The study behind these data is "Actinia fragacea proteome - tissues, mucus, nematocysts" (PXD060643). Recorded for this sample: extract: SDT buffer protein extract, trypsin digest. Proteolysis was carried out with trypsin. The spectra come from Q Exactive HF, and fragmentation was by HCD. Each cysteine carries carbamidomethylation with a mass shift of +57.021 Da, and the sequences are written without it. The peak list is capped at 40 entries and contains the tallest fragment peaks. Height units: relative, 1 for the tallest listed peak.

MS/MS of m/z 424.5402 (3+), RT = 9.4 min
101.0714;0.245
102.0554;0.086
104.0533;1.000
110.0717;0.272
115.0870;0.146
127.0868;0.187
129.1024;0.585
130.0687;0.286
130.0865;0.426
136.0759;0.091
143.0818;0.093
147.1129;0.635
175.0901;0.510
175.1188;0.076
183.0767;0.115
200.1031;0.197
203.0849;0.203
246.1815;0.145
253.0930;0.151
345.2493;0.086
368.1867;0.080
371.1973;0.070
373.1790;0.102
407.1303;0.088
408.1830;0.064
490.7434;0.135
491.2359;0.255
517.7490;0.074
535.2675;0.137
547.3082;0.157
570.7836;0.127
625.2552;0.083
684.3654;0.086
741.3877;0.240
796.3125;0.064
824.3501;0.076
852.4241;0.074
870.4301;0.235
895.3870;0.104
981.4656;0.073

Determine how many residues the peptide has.
Residues: 12.

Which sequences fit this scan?
MAAQEGHSDVVK
Estimated confidence: 0.99

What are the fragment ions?
- immonium Q, 101.0714
- immonium E, 102.0554
- immonium M, 104.0533
- immonium H, 110.0717
- int. AA-CO, 115.0870
- y1-H2O, 129.1024
- y1-NH3, 130.0865
- int. AA, 143.0818
- y1, 147.1129
- a2, 175.0901
- int. AQ, 200.1031
- b2, 203.0849
- y2, 246.1815
- y3, 345.2493
- y7^2, 371.1973
- y9-H2O^2, 490.7434
- y9-NH3^2, 491.2359
- y10^2, 535.2675
- y5, 547.3082
- y11^2, 570.7836
- y6, 684.3654
- y7, 741.3877
- y8-H2O, 852.4241
- y8, 870.4301
- y9-NH3, 981.4656

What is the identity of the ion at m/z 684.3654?
The m/z 684.3654 peak is y6, meaning the last 6 residues (HSDVVK), charge 1+.

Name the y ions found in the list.
y1, y2, y3, y5, y6, y7, y8, y10 and y11.

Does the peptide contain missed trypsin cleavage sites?
There are none.

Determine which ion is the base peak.
The peak at m/z 104.0533 is immonium M: the immonium ion of methionine.